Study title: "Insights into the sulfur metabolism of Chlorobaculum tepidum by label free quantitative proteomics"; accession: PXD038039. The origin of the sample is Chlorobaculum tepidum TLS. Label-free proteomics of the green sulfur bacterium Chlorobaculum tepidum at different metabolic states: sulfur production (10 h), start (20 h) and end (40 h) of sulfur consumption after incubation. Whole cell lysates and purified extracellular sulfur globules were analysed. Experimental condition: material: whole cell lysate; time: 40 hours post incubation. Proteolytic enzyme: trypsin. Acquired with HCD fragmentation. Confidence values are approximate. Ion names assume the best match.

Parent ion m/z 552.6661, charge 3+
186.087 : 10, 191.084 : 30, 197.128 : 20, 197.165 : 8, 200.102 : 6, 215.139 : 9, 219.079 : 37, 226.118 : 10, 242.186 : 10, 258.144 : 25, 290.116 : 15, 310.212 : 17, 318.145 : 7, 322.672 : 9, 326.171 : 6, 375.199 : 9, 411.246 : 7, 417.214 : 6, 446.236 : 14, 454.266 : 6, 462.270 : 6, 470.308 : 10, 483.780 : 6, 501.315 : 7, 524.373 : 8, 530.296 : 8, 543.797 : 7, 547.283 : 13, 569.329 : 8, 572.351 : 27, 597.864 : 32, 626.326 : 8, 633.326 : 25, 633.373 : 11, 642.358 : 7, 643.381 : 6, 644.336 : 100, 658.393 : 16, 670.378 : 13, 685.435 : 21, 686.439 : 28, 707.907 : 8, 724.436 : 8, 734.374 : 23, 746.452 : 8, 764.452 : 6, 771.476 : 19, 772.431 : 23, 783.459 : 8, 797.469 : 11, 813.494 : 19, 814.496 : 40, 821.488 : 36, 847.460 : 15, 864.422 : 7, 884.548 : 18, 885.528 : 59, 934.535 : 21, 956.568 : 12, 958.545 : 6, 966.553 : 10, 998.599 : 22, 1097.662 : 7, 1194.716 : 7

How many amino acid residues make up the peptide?
It contains 17 residues.

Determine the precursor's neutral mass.
Neutral mass = 3 × (m/z − 1.00728) = 1654.976 Da.

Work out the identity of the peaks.
y5: 375.199
y6 +A: 446.236
y7 +T: 547.283
y8 +P: 644.336
y8(2+): 322.672
y9 +K: 772.431
y11 +II: 998.599
y12 +V: 1097.662
y13 +P: 1194.716
y13(2+): 597.864
y15(2+) +GY: 707.907
y16(2+) +I: 764.452
b2 +KI: 242.186
b4 +GY: 462.270
b6 +PV: 658.393
b7 +I: 771.476
y8-H2O: 626.326
int. AGG: 186.087
int. PVI: 310.212
int. GYP: 318.145
int. GYPV: 417.214

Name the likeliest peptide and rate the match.
KIGYPVIIKPTAGGGGK (secure, 99%)
Further peaks fit a co-eluting peptide: M[+15.9949]AAQIANVLR, charge 2, m/z 551.81; its peaks: b2 219.079, b3 290.116, y4 501.315, y5 572.351, y6 685.435, y7 813.494